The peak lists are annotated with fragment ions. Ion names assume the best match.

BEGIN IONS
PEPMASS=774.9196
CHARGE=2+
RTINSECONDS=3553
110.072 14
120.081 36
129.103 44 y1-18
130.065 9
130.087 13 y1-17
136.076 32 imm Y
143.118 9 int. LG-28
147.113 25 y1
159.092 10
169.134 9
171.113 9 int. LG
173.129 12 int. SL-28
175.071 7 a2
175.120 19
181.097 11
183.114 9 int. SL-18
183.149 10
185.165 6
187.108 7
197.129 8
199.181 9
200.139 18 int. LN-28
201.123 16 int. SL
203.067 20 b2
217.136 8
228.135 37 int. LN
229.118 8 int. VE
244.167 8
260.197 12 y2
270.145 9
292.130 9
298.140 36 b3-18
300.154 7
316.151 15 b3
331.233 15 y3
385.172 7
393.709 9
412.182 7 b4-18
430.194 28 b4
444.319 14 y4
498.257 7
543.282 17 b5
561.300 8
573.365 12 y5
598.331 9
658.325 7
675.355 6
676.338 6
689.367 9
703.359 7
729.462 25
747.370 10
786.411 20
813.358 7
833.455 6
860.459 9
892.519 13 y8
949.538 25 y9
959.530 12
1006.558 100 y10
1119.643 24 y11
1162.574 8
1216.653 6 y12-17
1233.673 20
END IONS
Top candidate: DSLNLGGYGVELALK
Certainty: confident, 99%
Runners-up: none
Modifications: none | Elemental formula: C69H113N17O23 | Calculated monoisotopic mass: 1547.8195 Da | Error: +3.3 ppm | Explained intensity: 61% | Backbone bonds with an ion: 11 of 14 | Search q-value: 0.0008 | Measured neutral mass: 1547.825 Da | Stretches of unproven order: D1-S2, Y8-V10

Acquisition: Digest: trypsin. The peptides were measured on Q Exactive HF.